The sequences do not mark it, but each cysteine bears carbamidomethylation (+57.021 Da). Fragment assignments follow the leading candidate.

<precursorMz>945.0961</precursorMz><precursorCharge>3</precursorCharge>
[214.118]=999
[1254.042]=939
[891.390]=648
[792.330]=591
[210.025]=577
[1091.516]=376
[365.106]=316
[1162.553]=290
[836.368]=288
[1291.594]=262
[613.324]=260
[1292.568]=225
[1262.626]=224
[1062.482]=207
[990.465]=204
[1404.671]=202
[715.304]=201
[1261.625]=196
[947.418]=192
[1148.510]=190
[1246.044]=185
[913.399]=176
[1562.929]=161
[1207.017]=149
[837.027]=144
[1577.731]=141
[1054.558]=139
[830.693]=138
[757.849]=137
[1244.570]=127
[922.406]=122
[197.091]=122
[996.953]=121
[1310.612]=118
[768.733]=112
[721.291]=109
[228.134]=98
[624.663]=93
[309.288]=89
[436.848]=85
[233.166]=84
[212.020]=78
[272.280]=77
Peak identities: 721.29 [y(6)] | 792.33 [y(7) +A] | 891.39 [y(8) +V] | 990.47 [y(9) +V] | 1091.52 [y(10) +T] | 1162.55 [y(11) +A] | 1291.59 [y(12) +E] | 1404.67 [y(13) +I] | 947.42 [y(18)++] | 996.95 [y(19)++ +V] | 1062.48 [y(20)++ +M] | 1148.51 [y(22)++ +GD] | 1254.04 [y(24)++ +PN] | 1310.61 [y(25)++ +L] | 214.12 [b(2) +VN] | 715.30 [b(14)++] | 836.37 [b(16)++ +IE] | 922.41 [b(18)++ +AT] | 197.09 [b(2)-NH3] | 913.40 [b(18)-H2O++] | 228.13 [int(NL)]
Best match: VNLPNGDMVGHTGDIEATVVACEAADR + a sodium ion in place of a proton (+21.982 Da) (site open)
Confidence: 0.90
Alternatives: -
Neutral mass: 2832.266 Da

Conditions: Sample from Arabidopsis thaliana. Sample conditions: strain: Col-0; material: seedlings; time: 2 weeks old. The protease here was trypsin. The spectra come from Q Exactive, and fragmentation was by HCD.